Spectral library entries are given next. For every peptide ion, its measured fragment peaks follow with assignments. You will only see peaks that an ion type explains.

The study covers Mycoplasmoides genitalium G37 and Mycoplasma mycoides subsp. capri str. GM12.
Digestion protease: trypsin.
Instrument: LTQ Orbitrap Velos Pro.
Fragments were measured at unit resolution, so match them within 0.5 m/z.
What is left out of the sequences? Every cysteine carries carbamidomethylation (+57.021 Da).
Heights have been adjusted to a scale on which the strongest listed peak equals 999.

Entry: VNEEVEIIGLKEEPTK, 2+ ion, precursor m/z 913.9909
345.17 124 y3
456.17 118 y4-H2O
603.26 192 y5
731.43 257 y6
796.35 120 b7-NH3
813.43 159 b7
901.52 999 y8
1014.60 658 y9
1127.77 339 y10
1256.69 417 y11
1482.86 215 b13
1484.78 146 y13
1613.85 429 y14
Probability: 99%